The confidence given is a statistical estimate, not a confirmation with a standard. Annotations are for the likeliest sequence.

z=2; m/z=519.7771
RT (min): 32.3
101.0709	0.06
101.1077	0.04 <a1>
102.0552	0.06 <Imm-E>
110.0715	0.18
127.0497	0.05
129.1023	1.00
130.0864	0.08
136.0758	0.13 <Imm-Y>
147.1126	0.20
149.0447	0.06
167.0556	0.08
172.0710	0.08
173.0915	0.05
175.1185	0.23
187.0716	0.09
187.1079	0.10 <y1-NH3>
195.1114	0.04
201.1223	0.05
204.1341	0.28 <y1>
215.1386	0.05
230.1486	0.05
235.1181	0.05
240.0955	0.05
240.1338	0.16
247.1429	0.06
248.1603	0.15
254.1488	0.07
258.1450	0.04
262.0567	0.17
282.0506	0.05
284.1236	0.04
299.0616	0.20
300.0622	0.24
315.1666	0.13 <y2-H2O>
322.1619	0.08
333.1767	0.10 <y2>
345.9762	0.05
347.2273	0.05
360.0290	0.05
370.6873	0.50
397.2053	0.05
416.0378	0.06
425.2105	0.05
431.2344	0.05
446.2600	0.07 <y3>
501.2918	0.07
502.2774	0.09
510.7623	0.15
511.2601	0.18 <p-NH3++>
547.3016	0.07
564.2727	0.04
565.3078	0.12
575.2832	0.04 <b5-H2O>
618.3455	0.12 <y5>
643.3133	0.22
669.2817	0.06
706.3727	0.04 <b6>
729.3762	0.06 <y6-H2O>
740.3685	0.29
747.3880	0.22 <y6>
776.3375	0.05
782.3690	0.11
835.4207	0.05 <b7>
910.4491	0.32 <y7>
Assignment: KYEATLEK(cam)
P(correct): 0.45
Next best: KYEATLE(cam)K (0.30); other (0.25)
Positional isomers that this scan does not fully resolve.
Neutral mass: 1037.540 Da

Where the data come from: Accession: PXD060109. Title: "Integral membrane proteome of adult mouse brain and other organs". Sample organism: Mus musculus. Experimental condition: genotype: wild type; material: bladder; extract: integral membrane fraction (carbonate-extracted); time: adult. The peptides result from digestion with trypsin.